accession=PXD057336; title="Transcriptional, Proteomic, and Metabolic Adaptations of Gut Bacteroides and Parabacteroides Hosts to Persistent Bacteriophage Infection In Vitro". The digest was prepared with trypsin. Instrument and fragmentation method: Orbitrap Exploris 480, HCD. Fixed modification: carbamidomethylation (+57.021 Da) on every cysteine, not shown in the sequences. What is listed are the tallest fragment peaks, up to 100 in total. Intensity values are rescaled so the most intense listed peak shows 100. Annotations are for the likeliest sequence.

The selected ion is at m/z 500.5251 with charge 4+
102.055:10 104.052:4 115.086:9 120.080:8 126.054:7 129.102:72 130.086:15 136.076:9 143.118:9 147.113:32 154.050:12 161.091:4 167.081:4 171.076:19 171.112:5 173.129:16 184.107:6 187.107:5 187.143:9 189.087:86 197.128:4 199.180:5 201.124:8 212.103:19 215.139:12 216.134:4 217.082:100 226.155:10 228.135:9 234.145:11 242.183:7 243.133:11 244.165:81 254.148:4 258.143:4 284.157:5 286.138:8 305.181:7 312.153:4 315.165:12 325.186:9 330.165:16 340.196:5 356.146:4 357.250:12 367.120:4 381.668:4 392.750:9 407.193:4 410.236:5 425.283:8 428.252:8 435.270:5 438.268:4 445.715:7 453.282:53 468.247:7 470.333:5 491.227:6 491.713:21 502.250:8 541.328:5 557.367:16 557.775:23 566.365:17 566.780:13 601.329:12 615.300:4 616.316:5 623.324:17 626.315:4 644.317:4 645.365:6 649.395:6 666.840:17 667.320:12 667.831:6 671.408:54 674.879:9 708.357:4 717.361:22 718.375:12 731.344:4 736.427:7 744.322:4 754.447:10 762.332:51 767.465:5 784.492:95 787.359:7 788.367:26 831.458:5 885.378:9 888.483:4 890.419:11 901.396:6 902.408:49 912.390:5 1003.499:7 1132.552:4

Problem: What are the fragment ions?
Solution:
102.055  immonium E
104.052  immonium M
129.102  y1-H2O+
130.086  y1-NH3+
147.113  y1+
226.155  b2+
258.143  y2-H2O+
325.186  PNI internal
340.196  b3+
356.146  PEE internal
381.668  y6++
407.193  y3+
425.283  a4+
435.270  b4-H2O+
438.268  PNII internal
445.715  y7++
453.282  b4+
502.250  y8++
557.775  y9-H2O++
566.365  b5+
566.780  y9++
623.324  y10++
649.395  b6-H2O+
666.840  y11++
708.357  y12-H2O++
717.361  y12++
736.427  b7-H2O+
744.322  y6-H2O+
754.447  b7+
762.332  y6+
890.419  y7+
1003.499  y8+
1132.552  y9+

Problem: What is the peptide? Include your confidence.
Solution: KPNIITSLELKPEEMEK
Estimated probability: 99%
Apparently also in the isolation window: SELNSLLPK (2+, m/z 500.79): b2+ 217.082, y2+ 244.165, b3+ 330.165, y3+ 357.250, y4+ 470.333, y5+ 557.367, y6+ 671.408, y7+ 784.492